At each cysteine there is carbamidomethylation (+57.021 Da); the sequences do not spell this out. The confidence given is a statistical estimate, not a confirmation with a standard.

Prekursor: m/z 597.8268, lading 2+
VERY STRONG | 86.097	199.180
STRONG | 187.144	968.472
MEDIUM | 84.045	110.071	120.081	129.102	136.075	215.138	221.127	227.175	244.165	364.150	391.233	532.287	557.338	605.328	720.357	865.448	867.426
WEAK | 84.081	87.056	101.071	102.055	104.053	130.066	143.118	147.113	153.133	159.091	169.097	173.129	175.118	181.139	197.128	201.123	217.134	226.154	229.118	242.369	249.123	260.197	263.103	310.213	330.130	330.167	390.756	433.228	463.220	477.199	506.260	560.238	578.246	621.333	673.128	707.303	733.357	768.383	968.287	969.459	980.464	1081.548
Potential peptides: {"IITFDVDFPK": 0.99}
Theoretical neutral mass: 1193.6332 Da
Error: +4.9 ppm
From protein: DnaJ homolog subfamily B member 11 (DNAJB11, Q9UBS4)
Position in protein: 319-328
Order taken from the database: none
Matched peaks:
mz,ion
84.081,immonium K-NH3
86.097,immonium L/I
120.081,immonium F
129.102,y1-H2O
147.113,y1
187.144,IT-CO internal
197.128,IT-H2O internal
199.180,a2
215.138,IT internal
221.127,TF-CO internal
226.154,y2-H2O
227.175,b2
244.165,y2
249.123,TF internal
263.103,FD internal
310.213,b3-H2O
330.130,DVD internal
364.150,TFD internal
391.233,y3
463.220,TFDV internal
477.199,FDVD internal
506.260,y4
605.328,y5
720.357,y6
867.426,y7
968.472,y8
1081.548,y9

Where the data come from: The biological source of the sample is Homo sapiens. The sample: strain: HCA2-hTert; material: primary fibroblasts; genotype: ATG7 knockout; treatment: heavy SILAC labeling (13C6 Arg, 13C6 Lys); time: 4 days of labeling; medium: SILAC MEM with 15% dialyzed FBS; setting: confluent quiescent culture. Fragmentation used: HCD.